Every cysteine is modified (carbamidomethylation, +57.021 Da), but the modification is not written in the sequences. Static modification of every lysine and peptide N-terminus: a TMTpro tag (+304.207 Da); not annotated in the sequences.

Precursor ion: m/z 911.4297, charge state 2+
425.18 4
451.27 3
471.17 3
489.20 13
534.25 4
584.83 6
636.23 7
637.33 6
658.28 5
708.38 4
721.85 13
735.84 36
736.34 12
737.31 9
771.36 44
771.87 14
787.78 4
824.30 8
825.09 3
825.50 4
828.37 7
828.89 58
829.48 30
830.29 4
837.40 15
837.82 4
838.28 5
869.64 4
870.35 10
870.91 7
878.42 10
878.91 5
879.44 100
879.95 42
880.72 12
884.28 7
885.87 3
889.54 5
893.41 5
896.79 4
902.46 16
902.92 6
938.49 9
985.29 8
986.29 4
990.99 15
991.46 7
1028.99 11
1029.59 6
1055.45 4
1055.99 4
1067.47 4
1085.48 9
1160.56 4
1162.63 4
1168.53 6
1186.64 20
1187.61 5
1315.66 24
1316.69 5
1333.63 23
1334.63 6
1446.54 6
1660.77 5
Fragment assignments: 828.89 b12++; 771.36 b11++; 735.84 b10++; 1315.66 b9-H2O; 1333.63 b9; 1186.64 b8; 902.46 prec-H2O++; 837.40 b5; 489.20 y4; 938.49 b6; 737.31 y6; 1085.48 b7; 985.29 y8; 636.23 y5; 884.28 y7; 1168.53 b8-H2O; 637.33 b3; 1446.54 y12; 1334.63 b9 13C; 1187.61 b8 13C; 708.38 b4; 1067.47 b7-H2O; 986.29 y8 13C; 471.17 y4-H2O
Assignment: AFNAETFTFHADM[Oxidation] - near certain
Molecular formula: C76[13C]7H117N17[15N]2O25S
Calculated monoisotopic mass: 1820.8364 Da
Bonds covered: 11 of 12
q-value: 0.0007
Neutral mass: 1820.845 Da

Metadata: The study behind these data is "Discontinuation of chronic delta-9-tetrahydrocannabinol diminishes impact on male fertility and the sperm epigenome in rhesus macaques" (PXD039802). The sample originates from Macaca mulatta. Sample conditions: run type: fraction series; material: seminal fluid; mixed conditions: pre-THC, moderate THC, heavy THC and post-discontinuation samples plus pooled reference. Enzyme: trypsin. Mass spectrometer used: Orbitrap Fusion. Fragment tolerance: 0.5 m/z.